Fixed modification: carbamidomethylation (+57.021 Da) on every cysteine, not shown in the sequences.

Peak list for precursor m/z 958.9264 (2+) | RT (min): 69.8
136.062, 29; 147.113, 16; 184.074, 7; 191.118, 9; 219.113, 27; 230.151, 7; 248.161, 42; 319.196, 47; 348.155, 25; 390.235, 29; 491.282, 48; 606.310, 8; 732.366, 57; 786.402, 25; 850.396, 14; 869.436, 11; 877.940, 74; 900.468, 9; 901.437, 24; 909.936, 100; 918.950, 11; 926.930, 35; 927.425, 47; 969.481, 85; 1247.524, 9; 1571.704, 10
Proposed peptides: {"FAEVERPAS[Phospho]PM[Oxidation]DTAATK": 0.99}
Mods: phosphorylation on S9 and oxidation on M11 | Theoretical neutral mass: 1915.8387 Da | Explained intensity: 78% | Cleavages seen: 10 of 16 | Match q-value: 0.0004 | Source protein: RIIa domain-containing protein (CELE_F39H12.3, Q20199) | Location: 71-87 | Taxon: Caenorhabditis elegans | Precursor neutral mass: 1915.838 Da | Order not shown by the fragments: F1-A2, V4-R6, P7-S9, P10-M11
Annotated peaks:
y1 147.113
a2 191.118
b2 219.113
y2-H2O 230.151
y2 248.161
y3 319.196
b3 348.155
y4 390.235
y5 491.282
y6 606.310
b6 732.366
y8-CH4SO 786.402
y8 850.396
p-H3PO4(2+) 909.936
p-CH4SO(2+) 926.930
p-CH4SO(2+) M+1 927.425
b9-H3PO4 969.481
b15-H3PO4 1571.704

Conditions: Origin (species): Caenorhabditis elegans. Sample details: material: whole animals, neuronal proteins labelled by TurboID; genotype: pkc-1(nj3) loss of function; pan-neuronal TurboID; time: young adult; extract: streptavidin-enriched proteins, phosphopeptides. Proteolysis was carried out with trypsin. Acquired on Q Exactive HF with HCD.